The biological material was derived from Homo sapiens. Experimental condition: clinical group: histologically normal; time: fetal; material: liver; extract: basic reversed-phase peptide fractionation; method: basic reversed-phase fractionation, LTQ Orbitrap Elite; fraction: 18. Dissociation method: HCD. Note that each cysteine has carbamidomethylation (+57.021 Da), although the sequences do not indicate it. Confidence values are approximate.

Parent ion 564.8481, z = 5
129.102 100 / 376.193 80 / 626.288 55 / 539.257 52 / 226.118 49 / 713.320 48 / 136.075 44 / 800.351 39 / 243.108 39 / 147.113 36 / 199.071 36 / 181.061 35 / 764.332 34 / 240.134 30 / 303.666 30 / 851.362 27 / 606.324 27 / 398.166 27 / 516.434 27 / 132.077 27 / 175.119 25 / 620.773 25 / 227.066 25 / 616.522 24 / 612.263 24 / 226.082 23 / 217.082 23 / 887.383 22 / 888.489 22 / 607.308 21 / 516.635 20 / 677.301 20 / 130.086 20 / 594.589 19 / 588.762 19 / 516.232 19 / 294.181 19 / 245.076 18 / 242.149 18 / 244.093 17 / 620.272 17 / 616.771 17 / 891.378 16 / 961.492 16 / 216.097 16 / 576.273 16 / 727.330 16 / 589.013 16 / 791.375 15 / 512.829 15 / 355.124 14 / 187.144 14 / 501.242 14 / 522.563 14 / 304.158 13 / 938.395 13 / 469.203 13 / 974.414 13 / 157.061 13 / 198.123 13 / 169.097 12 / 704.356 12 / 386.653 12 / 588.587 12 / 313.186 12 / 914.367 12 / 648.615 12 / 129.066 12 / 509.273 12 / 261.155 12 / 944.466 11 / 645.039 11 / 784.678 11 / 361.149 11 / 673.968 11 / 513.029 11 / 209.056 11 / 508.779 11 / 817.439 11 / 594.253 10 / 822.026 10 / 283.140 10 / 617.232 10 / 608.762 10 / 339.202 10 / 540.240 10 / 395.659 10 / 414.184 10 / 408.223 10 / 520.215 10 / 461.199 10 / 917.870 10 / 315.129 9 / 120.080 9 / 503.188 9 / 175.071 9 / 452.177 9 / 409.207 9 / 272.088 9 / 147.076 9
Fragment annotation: y1 +K 147.113; y2 +N 261.155; y3 +F 408.223; y4 +T 509.273; y5 +P 606.324; y5²⁺ 303.666; y10²⁺ 620.272; y15³⁺ 594.253; b2 +ED 245.076; y1-H2O 129.102; y1-NH3 130.086; b2-H2O 227.066; b4-H2O 452.177; b16-NH3²⁺ 851.362; a2 217.082; imm F 120.080; y15³⁺ 13C 594.589; y10²⁺ 13C 620.773
Likeliest peptide: EDPQGDAAQKTDTSHHDQ[Deamidated]DHPTFNK, probability 0.65; EDPQGDAAQ[Deamidated]KTDTSHHDQDHPTFNK, probability 0.10; another sequence or form, probability 0.25